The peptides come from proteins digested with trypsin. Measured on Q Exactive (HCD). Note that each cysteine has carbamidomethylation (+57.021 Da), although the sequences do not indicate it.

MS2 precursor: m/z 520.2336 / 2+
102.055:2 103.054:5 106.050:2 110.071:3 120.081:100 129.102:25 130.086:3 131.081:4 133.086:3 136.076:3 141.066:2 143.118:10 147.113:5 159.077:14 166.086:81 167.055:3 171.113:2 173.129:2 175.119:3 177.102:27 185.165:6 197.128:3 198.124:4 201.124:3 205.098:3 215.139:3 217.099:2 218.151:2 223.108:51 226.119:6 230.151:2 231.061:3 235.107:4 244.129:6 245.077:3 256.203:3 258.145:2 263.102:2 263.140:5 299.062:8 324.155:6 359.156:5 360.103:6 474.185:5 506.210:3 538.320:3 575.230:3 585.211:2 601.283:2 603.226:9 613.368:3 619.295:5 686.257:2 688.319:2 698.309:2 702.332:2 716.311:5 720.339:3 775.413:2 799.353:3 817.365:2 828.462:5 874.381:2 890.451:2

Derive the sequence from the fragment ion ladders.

The precursor at m/z 520.2336 with charge 2+ has a neutral mass of 1038.453 Da.

y ladder from the C-terminus, baseline water + proton = 19.018:
y1 166.086: +147.068 = F
y2 223.108: +57.022 = G
y3 324.155: +101.047 = T
From the last y ion up to MH+: 715.30 = a gap, left open

b series read N-terminus first; origin at a proton (1.007):
b2 244.129: +243.122 = possibly D + K, or R + S (order not shown)
b3 359.156: +115.027 = D
b4 474.185: +115.029 = D
b5 603.226: +129.041 = E
b6 716.311: +113.085 = L/I
b7 817.365: +101.054 = T
b8 874.381: +57.016 = G
From the final b ion to the whole peptide (MH+ minus water): 147.07 = F

Sequence with mass gaps: (243.122 Da)DDELTGF. Each L may be isoleucine.

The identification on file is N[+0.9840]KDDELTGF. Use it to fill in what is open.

- N[+0.9840]K: calculated 243.122, observed 243.122
Whole peptide: calculated 1038.451 Da, measured 1038.453.

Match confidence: very strong
Fragment matches:
mz,ion
102.055,immonium E
120.081,immonium F
131.081,int TG-CO
141.066,int TG-H2O
159.077,int TG
166.086,y1
197.128,int LT-H2O
205.098,y2-H2O
215.139,int LT
223.108,y2
226.119,b2-H2O
231.061,int DD
244.129,b2
245.077,int DE
324.155,y3
359.156,b3
360.103,int DDE
474.185,b4
575.230,a5
585.211,b5-H2O
603.226,b5
688.319,a6
716.311,b6
799.353,b7-H2O
817.365,b7
874.381,b8